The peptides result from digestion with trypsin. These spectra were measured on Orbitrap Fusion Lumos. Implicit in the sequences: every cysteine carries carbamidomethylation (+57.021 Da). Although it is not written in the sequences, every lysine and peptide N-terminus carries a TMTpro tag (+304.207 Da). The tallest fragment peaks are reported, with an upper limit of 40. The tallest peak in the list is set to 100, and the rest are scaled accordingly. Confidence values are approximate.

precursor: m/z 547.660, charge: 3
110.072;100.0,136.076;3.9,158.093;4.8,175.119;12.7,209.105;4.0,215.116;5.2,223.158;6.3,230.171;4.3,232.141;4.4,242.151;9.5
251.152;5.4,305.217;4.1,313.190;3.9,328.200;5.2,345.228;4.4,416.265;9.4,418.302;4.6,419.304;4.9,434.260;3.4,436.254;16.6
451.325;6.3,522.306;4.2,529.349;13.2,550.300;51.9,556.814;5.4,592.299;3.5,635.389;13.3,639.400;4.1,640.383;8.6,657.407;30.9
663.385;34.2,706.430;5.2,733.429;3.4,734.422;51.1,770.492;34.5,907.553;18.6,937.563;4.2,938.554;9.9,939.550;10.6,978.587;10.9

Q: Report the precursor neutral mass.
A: Taking the proton mass 1.00728 off the m/z and then multiplying by 3 gives 1639.958 Da.

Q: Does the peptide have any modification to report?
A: The answer is no.

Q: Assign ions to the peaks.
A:
* 110.072 = imm H
* 158.093 = y1-NH3
* 175.119 = y1
* 209.105 = AH internal
* 215.116 = y2-NH3
* 223.158 = HL-CO internal
* 232.141 = y2
* 242.151 = LQ internal
* 251.152 = HL internal
* 305.217 = tag ion
* 313.190 = QLA internal
* 328.200 = y3-NH3
* 345.228 = y3
* 416.265 = y4
* 436.254 = b1
* 522.306 = a2
* 529.349 = y5
* 550.300 = b2
* 556.814 = b7++
* 635.389 = a3
* 640.383 = y6-NH3
* 657.407 = y6
* 663.385 = b3
* 706.430 = a4
* 734.422 = b4
* 770.492 = y7
* 907.553 = y8
* 978.587 = y9

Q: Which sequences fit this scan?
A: MNIAHLQLALGR - 99%

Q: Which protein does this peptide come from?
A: G-protein-signaling modulator 1 (Gpsm1, Q6IR34), residues 370 to 381.

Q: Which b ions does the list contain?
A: b1, b2, b3, b4 and b7.